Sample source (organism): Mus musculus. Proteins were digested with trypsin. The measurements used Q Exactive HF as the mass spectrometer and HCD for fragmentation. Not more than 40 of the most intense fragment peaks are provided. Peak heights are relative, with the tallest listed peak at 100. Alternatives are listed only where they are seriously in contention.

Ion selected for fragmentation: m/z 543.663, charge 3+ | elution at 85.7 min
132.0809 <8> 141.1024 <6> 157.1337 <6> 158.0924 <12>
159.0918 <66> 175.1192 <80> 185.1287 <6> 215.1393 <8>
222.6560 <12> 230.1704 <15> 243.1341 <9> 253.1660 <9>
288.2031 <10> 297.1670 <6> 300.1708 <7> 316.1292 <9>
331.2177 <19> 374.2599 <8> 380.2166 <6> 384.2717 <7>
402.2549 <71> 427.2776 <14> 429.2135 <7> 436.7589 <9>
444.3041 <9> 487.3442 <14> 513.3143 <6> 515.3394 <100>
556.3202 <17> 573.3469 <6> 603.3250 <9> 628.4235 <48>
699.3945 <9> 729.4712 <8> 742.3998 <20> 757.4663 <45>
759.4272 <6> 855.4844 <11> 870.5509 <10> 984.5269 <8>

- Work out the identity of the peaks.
  int AL-CO 157.1337, y(1)-NH3 158.0924, W immonium 159.0918, y(1) 175.1192, int AL 185.1287, int LE-CO 215.1393, y(3)++ 222.6560, whole tag 230.1704, int LE 243.1341, int LW 300.1708, int WE 316.1292, b(1) 331.2177, a(2) 374.2599, y(5)++ 380.2166, b(2) 402.2549, y(3)-NH3 427.2776, int ELW 429.2135, y(6)++ 436.7589, y(3) 444.3041, a(3) 487.3442, b(3) 515.3394, y(4)-NH3 556.3202, y(4) 573.3469, b(4) 628.4235, a(5) 729.4712, y(5)-NH3 742.3998, b(5) 757.4663, y(5) 759.4272, y(6)-NH3 855.4844, b(6) 870.5509, y(7)-NH3 984.5269

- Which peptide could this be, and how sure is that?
  [+229.1629]-TALLELWELRR
Confidence in the match: confident
Could also be: none close

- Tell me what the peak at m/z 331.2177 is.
  m/z 331.2177 is assigned as b(1), that is, the first residue (T), charge 1+.